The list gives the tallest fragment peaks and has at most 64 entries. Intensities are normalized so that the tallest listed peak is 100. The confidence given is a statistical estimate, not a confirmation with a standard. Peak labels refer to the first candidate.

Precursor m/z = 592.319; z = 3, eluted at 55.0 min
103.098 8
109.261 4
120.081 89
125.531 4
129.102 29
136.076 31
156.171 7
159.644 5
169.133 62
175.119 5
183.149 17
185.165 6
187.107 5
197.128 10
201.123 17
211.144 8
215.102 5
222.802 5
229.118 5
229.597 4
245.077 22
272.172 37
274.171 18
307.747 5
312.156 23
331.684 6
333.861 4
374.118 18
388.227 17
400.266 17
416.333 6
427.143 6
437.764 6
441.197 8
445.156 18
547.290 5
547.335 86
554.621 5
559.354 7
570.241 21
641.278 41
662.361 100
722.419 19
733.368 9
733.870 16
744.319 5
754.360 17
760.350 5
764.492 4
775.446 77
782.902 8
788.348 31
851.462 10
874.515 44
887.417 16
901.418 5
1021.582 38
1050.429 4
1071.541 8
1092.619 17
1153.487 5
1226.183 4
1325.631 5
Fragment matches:
* 120.081 = Imm-F
* 169.133 = int(PV-CO)
* 175.119 = y1
* 183.149 = a2
* 187.107 = int(VD-CO)
* 197.128 = int(PV)
* 201.123 = int(ID-CO)
* 211.144 = b2
* 215.102 = int(VD)
* 229.118 = int(ID)
* 245.077 = int(DE)
* 272.172 = y2
* 274.171 = y4^2
* 312.156 = int(PVD)
* 331.684 = y5^2
* 374.118 = int(DEE)
* 388.227 = y6^2
* 400.266 = y3
* 437.764 = y7^2
* 441.197 = int(PVDE)
* 445.156 = int(DEEA)
* 547.335 = y4
* 554.621 = y14^3
* 570.241 = int(PVDEE)
* 641.278 = int(PVDEEA)
* 662.361 = y5
* 733.368 = y12^2
* 733.870 = y12^2 M+1
* 754.360 = b7
* 775.446 = y6
* 782.902 = y13^2
* 874.515 = y7
* 1021.582 = y8
* 1092.619 = y9
Leading candidate: IPVDEEAFVIDFKPR (confident)
Modified residues: none
Monoisotopic mass: 1773.9301 Da

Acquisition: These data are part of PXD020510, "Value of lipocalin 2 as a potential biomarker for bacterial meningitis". The biological material was derived from Homo sapiens. Sample conditions: material: cerebrospinal fluid. Protein digestion was performed with trypsin. Data were collected on Q Exactive HF.